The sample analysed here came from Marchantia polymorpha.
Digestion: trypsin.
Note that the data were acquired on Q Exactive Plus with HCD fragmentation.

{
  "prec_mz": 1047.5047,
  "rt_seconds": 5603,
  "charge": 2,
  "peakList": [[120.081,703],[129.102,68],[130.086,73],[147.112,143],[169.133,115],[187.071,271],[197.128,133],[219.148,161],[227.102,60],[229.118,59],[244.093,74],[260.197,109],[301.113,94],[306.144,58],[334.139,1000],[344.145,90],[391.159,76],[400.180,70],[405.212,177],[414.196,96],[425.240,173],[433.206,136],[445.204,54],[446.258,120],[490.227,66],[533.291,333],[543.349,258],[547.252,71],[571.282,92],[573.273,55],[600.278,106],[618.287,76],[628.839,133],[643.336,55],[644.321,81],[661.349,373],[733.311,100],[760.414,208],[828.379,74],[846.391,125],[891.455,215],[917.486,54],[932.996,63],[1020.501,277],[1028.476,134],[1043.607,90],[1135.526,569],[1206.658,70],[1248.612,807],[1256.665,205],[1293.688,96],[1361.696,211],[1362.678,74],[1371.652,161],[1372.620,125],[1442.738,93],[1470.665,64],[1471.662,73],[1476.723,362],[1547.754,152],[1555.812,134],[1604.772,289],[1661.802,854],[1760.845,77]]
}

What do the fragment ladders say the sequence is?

For the precursor at m/z 1047.5047 in charge state 2+, the neutral mass is 2092.995 Da.

y series | from C-terminus | start H2O + H+ (19.018):
y1 147.112: +128.094 = K
y2 260.197: +113.085 = L/I
y(n) 446.258: +186.061 = a gap consistent with W, or A + D, or E + G
y(n) 533.291: +87.033 = S
y(n) 661.349: +128.058 = Q
y(n) 760.414: +99.065 = V
y(n) 891.455: +131.041 = M
y(n) 1020.501: +129.046 = E
y(n) 1135.526: +115.025 = D
y(n) 1248.612: +113.086 = L/I
y(n) 1361.696: +113.084 = L/I
y(n) 1476.723: +115.027 = D
y(n) 1547.754: +71.031 = A
y(n) 1604.772: +57.018 = G
y(n) 1661.802: +57.030 = G
From the last y ion up to MH+: 432.20 = a gap that this step does not resolve

Starting from a proton (1.007), the b series reads from the N-terminus:
b(n) 187.071: +186.064 = a gap consistent with W, or A + D, or E + G
b(n) 334.139: +147.068 = F
b(n) 433.206: +99.067 = V
b(n) 490.227: +57.021 = G
b(n) 547.252: +57.025 = G
b(n) 618.287: +71.035 = A
b(n) 733.311: +115.024 = D
b(n) 846.391: +113.080 = L/I

Putting the steps together: [gap 186.064]FVGGADLLDEMVQS[gap 186.061]LK. This is not a full sequence. L stands for leucine or isoleucine, which have the same mass.

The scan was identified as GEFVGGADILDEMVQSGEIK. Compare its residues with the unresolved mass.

186.064: GE, 186.064 by calculation
186.061: GE, 186.064 by calculation
The peptide's calculated mass is 2092.999 Da.

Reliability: almost certain
Fragment assignments: 120.08 F immonium, 129.10 y1-H2O, 130.09 y1-NH3, 147.11 y1, 187.07 b2, 229.12 DI internal, 244.09 GAD internal, 260.20 y2, 301.11 GGAD internal, 306.14 a3, 334.14 b3, 405.21 a4, 433.21 b4, 446.26 y4, 490.23 b5, 533.29 y5, 547.25 b6, 600.28 b7-H2O, 618.29 b7, 643.34 y6-H2O, 644.32 y6-NH3, 661.35 y6, 733.31 b8, 760.41 y7, 828.38 b9-H2O, 846.39 b9, 891.46 y8, 1020.50 y9, 1135.53 y10, 1248.61 y11, 1361.70 y12, 1476.72 y13, 1547.75 y14, 1604.77 y15, 1661.80 y16, 1760.85 y17